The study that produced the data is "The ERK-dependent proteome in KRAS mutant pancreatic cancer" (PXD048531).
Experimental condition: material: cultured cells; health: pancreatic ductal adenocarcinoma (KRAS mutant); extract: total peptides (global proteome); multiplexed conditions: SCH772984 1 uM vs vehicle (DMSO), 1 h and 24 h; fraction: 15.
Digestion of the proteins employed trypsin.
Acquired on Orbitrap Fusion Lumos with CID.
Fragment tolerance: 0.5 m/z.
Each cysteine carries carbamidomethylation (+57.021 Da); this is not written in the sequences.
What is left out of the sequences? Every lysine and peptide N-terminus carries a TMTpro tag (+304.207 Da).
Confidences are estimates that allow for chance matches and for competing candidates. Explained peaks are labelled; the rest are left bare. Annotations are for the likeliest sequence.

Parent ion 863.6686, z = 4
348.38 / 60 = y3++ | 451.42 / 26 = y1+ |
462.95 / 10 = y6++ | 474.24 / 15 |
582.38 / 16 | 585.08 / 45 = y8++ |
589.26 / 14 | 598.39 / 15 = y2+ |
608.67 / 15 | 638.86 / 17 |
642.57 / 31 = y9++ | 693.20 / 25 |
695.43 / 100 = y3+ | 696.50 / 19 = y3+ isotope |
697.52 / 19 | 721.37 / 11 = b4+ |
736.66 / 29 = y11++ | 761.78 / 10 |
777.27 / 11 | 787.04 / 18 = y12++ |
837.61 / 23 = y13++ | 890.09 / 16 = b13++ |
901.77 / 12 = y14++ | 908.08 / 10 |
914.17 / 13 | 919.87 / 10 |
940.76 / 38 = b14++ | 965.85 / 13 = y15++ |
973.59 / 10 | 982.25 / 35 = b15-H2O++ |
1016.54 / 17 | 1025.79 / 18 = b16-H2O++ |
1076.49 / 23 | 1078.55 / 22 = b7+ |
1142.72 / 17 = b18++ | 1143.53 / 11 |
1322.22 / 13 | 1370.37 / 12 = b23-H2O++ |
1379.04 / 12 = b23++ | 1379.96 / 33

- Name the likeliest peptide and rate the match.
  GDPFQNDPFAEQQTTSTDPFGGDPFK
Probability correct: 0.99
Also possible: nothing close

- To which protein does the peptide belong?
  Epidermal growth factor receptor substrate 15-like 1 (EPS15L1, Q9UBC2), residues 639 to 664.